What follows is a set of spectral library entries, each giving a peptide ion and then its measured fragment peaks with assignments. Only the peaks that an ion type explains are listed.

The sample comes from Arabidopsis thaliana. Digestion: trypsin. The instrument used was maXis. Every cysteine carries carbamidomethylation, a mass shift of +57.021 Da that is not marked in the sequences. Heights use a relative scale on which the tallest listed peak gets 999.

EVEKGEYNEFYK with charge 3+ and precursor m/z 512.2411
<peaks>
  201.125 -> 76 a2
  240.134 -> 276 int(EK-H2O)
  244.093 -> 102 int(NE)
  258.144 -> 90 int(EK)
  278.112 -> 96 int(YN)
  292.165 -> 132 y2-H2O
  297.156 -> 116 int(EKG-H2O)
  310.176 -> 680 y2
  315.165 -> 206 int(EKG)
  391.161 -> 284 int(NEF)
  407.157 -> 121 int(EYN)
  444.208 -> 154 int(EKGE)
  457.244 -> 588 y3
  468.243 -> 72 b4-H2O
  478.230 -> 87 int(KGEY)
  525.266 -> 451 b5-H2O
  554.224 -> 84 int(YNEF)
  568.277 -> 234 y4-H2O
  586.285 -> 593 y4
  654.308 -> 999 b6-H2O
  683.305 -> 305 y5-NH3
  700.328 -> 518 y5
  817.370 -> 174 b7-H2O
  846.369 -> 114 y6-NH3
  863.392 -> 167 y6
  1032.429 -> 95 y8-NH3
  1049.460 -> 292 y8
</peaks>
Estimated probability: 0.99